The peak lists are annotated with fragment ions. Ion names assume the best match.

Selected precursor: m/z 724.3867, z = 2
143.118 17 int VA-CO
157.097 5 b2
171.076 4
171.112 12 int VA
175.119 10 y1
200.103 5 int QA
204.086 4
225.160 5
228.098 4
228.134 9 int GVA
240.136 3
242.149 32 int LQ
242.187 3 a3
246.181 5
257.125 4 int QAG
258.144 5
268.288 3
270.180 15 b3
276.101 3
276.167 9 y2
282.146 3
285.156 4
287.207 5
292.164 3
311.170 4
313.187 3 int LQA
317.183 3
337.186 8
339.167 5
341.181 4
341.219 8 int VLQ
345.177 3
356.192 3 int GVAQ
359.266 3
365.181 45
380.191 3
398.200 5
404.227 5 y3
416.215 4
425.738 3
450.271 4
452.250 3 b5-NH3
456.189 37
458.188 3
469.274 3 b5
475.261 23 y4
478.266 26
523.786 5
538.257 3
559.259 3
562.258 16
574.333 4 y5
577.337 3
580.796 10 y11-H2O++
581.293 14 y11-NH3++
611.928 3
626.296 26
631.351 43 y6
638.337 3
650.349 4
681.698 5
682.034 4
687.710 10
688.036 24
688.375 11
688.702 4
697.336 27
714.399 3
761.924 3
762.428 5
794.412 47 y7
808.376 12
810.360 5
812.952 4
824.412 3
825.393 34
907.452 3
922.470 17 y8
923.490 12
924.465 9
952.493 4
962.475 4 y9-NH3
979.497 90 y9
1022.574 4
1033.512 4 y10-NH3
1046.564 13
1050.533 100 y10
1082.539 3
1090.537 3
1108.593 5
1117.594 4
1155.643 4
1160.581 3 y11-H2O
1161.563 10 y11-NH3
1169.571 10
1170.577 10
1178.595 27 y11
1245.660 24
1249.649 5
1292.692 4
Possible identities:
1) GVLQAGQYGVAQTR (very high)
Molecular formula: C62H102N20O20; Error: +0.6 ppm; Backbone bonds with an ion: 12 of 13; Protein match: DNA (cytosine-5)-methyltransferase 1 (DNMT1, P26358); Taxon: Homo sapiens; Precursor neutral mass: 1446.759 Da; Order taken from the database: G1-V2

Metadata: Organism of origin: Homo sapiens. Sample conditions: strain: NB4; material: cells; medium: RPMI-1640; method: label-free nanoLC-MS/MS, Q Exactive, Top10 HCD. Ions fragmented via HCD.